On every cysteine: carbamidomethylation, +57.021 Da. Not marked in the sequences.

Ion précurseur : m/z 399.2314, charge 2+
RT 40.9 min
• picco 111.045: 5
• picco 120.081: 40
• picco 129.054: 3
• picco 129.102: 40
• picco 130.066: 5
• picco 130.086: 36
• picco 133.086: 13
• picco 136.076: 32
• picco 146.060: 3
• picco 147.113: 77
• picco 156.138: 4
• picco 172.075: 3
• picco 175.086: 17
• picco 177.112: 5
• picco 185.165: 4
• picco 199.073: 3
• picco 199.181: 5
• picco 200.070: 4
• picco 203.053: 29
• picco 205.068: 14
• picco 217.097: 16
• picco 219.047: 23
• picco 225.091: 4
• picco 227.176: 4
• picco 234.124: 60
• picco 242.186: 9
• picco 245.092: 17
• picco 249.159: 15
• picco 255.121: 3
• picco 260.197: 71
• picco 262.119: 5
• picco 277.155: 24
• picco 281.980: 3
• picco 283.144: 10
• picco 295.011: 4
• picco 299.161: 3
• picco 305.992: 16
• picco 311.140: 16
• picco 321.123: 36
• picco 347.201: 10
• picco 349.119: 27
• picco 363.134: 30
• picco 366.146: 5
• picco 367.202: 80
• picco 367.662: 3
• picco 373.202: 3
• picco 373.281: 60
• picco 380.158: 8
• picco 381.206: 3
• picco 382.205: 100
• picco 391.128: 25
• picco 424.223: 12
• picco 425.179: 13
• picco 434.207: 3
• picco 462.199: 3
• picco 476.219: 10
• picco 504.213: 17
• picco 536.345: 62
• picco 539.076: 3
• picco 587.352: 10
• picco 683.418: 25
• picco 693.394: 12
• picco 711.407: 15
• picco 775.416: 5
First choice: NFYIIK
How sure: secure, 98%
Modified residues: none
Theoretical neutral mass: 796.4483 Da
Intensity explained: 52%
Bond coverage: 5 of 5
Protein's organism: Homo sapiens
Order not fixed by the main ion series: none
Peak assignments:
147.113 y1
260.197 y2
373.281 y3
536.345 y4
683.418 y5
262.119 b2
425.179 b3
129.102 y1-H2O
130.086 y1-NH3
242.186 y2-H2O
245.092 b2-NH3
234.124 a2
199.181 int II-CO
227.176 int II
249.159 int YI-CO
277.155 int YI
283.144 int FY-CO
311.140 int FY
424.223 int FYI
120.081 Imm-F
136.076 Imm-Y

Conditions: The sample material stems from Homo sapiens. Proteolysis was carried out with trypsin. Which fragmentation method? HCD.